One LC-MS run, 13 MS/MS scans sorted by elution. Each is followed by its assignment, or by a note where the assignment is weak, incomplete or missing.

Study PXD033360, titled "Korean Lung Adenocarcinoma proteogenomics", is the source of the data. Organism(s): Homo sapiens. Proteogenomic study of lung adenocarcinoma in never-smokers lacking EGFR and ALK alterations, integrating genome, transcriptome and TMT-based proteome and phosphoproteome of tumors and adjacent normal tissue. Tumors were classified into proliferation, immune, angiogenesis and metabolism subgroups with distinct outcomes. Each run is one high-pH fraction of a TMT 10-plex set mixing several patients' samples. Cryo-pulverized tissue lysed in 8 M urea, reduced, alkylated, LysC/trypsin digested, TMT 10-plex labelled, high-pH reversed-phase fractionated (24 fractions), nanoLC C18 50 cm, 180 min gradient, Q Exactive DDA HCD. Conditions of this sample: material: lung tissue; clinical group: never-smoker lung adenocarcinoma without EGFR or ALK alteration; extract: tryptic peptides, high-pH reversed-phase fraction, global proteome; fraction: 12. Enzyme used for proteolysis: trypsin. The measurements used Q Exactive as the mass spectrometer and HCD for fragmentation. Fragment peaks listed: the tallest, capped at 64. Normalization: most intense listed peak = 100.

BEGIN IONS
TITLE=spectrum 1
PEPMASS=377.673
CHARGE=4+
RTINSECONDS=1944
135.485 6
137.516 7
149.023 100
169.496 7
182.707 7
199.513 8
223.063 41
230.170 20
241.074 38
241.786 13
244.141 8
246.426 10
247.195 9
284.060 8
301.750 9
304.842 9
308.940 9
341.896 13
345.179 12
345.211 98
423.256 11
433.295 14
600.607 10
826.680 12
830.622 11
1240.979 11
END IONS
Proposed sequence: unidentified

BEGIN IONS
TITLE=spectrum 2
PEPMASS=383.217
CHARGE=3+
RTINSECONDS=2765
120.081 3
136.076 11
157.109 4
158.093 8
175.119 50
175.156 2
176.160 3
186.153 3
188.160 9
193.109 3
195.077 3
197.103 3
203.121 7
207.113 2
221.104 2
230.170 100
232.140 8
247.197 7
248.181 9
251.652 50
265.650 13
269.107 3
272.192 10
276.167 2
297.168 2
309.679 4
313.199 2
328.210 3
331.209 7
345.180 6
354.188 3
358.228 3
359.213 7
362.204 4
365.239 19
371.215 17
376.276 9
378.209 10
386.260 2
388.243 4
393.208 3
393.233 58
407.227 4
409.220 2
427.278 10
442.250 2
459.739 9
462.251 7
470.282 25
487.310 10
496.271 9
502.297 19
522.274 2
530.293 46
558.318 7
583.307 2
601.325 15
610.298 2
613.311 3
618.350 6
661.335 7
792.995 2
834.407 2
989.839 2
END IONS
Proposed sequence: (+229.16)-YHMVGRR (0.99)
Marked peaks: 175.119 y1, 388.243 y3, 487.310 y4, 618.350 y5, 309.679 y5++, 378.209 y6++, 393.233 b1, 530.293 b2, 265.650 b2++, 661.335 b3, 409.220 b5++, 157.109 y1-H2O, 158.093 y1-NH3, 371.215 y3-NH3, 470.282 y4-NH3, 601.325 y5-NH3, 365.239 a1, 502.297 a2, 269.107 internal HM, 313.199 internal VGR, 136.076 imm Y, 230.170 whole tag

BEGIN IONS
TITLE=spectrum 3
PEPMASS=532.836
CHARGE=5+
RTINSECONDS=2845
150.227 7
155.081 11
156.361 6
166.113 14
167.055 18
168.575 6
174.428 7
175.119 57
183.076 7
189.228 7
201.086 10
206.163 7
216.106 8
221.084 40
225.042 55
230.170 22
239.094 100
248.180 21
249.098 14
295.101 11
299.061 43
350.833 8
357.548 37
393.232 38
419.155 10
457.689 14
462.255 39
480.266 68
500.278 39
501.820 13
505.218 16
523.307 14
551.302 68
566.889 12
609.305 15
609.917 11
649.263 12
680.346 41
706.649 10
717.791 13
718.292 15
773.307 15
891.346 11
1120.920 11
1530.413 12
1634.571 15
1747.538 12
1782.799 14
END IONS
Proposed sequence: no confident match

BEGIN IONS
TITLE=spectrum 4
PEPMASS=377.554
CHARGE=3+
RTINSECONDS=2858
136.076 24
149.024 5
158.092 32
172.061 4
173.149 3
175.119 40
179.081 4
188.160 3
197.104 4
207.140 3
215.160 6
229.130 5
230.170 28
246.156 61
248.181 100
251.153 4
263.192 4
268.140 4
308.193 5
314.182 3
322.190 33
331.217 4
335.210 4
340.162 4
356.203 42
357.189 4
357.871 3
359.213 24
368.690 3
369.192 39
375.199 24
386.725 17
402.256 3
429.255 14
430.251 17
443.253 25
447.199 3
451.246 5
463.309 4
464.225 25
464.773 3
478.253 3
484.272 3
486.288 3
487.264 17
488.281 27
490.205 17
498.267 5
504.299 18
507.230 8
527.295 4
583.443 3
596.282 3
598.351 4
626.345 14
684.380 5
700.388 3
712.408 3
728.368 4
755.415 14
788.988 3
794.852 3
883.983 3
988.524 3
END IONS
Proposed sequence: (+229.16)-EAGRIEAR (0.99)
Marked peaks: 175.119 y1, 246.156 y2, 375.199 y3, 488.281 y4, 386.725 y7++, 359.213 b1, 430.251 b2, 322.190 b4++, 443.253 b6++, 158.092 y1-NH3, 229.130 y2-NH3, 357.189 y3-H2O, 314.182 y5-NH3++, 684.380 y6-NH3, 755.415 y7-NH3, 626.345 b4-NH3, 331.217 a1, 402.256 a2, 230.170 whole tag

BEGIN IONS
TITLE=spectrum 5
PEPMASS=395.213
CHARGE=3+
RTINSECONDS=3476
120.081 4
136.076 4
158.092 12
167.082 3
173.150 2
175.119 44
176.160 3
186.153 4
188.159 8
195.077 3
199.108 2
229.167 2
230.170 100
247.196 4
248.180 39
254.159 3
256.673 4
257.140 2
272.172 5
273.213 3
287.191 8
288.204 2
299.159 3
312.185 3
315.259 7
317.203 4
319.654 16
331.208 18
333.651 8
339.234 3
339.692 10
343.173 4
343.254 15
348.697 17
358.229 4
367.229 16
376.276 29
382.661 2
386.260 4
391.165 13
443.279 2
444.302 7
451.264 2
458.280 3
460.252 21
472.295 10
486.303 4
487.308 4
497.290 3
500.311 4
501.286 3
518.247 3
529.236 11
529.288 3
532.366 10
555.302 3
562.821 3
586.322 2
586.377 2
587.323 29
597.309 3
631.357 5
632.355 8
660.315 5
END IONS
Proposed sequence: no confident match

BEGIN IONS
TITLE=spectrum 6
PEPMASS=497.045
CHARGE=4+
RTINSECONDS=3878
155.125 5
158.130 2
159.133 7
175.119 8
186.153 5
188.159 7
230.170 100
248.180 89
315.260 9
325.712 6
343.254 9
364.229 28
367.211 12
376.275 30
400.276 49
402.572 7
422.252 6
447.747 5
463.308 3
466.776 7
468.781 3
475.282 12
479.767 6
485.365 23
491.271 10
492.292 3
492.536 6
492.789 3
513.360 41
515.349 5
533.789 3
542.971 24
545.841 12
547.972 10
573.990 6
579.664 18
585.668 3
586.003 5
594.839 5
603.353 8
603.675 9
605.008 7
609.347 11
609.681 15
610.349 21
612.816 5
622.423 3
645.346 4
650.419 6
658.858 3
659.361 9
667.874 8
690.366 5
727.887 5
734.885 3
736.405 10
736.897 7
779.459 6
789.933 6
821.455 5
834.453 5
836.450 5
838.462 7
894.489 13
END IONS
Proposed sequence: unassigned

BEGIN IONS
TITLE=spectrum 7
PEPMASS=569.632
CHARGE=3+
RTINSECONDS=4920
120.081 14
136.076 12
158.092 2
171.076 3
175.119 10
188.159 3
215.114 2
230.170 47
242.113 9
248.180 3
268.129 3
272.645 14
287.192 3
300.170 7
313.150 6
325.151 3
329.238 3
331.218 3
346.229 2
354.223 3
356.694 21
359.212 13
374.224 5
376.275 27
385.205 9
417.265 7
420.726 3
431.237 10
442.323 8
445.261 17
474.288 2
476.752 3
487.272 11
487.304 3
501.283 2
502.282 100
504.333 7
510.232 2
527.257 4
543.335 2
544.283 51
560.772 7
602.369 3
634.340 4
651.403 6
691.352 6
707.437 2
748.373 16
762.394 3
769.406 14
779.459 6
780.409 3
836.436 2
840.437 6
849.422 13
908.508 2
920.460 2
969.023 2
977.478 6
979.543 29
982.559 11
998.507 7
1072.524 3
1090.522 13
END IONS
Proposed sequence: no reliable match

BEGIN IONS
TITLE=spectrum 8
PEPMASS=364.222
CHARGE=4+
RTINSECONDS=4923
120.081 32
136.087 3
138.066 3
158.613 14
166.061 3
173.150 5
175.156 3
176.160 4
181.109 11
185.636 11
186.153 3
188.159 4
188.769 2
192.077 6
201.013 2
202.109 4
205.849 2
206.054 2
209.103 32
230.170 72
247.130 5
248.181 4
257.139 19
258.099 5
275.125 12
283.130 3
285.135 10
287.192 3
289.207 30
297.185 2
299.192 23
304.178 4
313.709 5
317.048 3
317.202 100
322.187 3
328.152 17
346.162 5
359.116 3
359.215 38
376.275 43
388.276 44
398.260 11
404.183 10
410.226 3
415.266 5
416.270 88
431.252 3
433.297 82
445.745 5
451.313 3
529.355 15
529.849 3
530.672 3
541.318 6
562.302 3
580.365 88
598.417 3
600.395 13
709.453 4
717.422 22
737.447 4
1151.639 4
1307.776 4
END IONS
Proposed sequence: unidentified

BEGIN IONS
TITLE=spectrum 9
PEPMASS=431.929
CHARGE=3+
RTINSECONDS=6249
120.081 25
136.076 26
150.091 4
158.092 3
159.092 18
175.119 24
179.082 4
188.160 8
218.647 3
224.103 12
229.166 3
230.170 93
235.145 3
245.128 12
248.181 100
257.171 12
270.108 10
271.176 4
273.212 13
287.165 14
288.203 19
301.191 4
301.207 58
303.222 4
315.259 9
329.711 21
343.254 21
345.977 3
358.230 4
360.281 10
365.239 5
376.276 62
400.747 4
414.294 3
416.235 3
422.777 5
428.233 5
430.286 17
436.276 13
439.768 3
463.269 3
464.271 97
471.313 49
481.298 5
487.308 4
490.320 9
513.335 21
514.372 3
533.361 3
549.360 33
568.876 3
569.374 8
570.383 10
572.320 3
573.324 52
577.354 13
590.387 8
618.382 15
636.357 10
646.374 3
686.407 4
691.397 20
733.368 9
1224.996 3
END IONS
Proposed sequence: (+229.16)-AGLHYFK(+229.16) (0.30)
Marked peaks: 376.276 y1, 686.407 y3, 301.207 b1, 358.230 b2, 471.313 b3, 273.212 a1, 120.081 imm F, 136.076 imm Y, 230.170 whole tag

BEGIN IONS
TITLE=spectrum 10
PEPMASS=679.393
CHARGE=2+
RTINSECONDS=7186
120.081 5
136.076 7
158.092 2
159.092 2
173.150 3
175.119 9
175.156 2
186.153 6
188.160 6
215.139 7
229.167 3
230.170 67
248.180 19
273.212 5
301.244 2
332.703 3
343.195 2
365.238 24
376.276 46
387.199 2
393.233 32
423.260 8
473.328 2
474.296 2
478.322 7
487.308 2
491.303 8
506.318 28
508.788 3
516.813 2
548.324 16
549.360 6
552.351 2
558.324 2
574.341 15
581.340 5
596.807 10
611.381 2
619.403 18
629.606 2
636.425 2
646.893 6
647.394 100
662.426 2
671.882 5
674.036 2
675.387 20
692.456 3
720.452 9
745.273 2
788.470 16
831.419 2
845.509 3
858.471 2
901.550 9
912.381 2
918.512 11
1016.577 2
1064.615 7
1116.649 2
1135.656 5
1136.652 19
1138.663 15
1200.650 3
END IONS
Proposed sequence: (+229.16)-YLLTM(+15.99)DK(+229.16) (0.80)
Marked peaks: 376.276 y1, 491.303 y2, 393.233 b1, 506.318 b2, 619.403 b3, 720.452 b4, 574.341 y3-CH4SO, 675.387 y4-CH4SO, 788.470 y5-CH4SO, 901.550 y6-CH4SO, 918.512 b6-CH4SO, 365.238 a1, 478.322 a2, 692.456 a4, 647.394 p-CH4SO++, 136.076 imm Y, 230.170 whole tag

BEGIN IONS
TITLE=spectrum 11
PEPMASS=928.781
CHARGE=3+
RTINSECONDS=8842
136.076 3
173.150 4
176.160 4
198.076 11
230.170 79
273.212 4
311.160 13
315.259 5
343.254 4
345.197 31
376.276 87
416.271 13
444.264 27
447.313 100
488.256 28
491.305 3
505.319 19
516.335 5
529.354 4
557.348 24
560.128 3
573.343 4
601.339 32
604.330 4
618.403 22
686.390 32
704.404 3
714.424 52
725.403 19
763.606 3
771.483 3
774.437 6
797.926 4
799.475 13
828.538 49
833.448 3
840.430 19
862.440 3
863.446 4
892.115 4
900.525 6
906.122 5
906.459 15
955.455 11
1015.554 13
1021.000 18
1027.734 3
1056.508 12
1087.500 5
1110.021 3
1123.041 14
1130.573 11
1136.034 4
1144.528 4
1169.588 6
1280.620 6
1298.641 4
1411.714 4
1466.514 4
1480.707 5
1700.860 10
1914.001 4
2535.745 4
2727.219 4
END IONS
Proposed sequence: none found

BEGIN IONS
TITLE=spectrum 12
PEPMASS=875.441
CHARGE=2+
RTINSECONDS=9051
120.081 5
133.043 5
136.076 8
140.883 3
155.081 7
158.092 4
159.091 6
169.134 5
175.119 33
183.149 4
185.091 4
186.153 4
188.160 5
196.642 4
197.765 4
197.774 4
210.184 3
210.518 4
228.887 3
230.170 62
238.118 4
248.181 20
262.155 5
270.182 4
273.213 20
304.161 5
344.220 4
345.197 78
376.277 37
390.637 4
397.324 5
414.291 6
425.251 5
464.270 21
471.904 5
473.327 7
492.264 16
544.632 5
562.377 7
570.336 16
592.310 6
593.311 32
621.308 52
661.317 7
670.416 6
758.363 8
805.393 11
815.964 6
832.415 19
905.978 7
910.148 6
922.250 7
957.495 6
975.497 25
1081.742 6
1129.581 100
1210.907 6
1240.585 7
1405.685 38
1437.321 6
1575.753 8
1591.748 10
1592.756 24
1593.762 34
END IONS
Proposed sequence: (+229.16)-DFEPSLGPVC(+57.02)PFR (0.65)
Marked peaks: 175.119 y1, 832.415 y7, 1129.581 y10, 1405.685 y12, 345.197 b1, 492.264 b2, 621.308 b3, 805.393 b5, 975.497 b7, 158.092 y1-NH3, 661.317 y5-NH3, 758.363 y6-NH3, 957.495 b7-H2O, 464.270 a2, 593.311 a3, 155.081 internal GP, 185.091 internal PS, 120.081 imm F, 133.043 imm C(cam), 230.170 whole tag

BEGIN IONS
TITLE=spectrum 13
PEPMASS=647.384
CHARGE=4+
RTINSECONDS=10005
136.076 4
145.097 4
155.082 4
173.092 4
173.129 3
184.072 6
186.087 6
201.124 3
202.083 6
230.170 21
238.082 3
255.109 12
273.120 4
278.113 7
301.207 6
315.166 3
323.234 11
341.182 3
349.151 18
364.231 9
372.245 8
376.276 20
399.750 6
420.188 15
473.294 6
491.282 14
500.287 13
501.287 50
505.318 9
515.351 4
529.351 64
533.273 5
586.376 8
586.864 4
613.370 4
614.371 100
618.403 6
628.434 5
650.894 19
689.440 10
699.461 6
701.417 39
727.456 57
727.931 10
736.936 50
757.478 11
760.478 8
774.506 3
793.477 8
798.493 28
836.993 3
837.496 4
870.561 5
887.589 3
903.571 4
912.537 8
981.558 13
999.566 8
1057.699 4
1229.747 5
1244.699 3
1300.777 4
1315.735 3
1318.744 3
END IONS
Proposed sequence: unidentified